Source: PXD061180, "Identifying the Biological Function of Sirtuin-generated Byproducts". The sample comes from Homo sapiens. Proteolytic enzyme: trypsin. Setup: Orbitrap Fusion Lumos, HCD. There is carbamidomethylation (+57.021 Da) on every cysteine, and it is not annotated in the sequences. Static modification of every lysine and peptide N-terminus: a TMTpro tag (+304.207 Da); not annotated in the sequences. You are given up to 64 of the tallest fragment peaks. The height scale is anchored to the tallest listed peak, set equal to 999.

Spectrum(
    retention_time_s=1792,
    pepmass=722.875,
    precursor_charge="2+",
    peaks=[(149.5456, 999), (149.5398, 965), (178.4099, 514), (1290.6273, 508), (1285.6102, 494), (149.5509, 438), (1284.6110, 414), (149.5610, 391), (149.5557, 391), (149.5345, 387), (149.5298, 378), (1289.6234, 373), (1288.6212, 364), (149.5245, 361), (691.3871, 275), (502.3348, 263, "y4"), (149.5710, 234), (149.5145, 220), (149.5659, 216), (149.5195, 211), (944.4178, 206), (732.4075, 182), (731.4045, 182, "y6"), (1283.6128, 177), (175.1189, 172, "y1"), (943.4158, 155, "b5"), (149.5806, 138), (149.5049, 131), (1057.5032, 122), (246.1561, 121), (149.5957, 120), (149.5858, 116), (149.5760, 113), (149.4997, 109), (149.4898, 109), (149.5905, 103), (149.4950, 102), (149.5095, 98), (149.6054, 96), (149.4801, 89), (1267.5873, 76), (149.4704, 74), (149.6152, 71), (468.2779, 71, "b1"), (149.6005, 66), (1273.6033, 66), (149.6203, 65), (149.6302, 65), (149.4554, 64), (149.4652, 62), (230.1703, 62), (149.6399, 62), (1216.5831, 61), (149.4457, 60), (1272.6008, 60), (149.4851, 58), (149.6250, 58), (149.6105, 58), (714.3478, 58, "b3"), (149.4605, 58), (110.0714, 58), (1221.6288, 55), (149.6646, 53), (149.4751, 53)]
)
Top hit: YMDNDLITR (prob. 0.45)
Precursor neutral mass: 1443.735 Da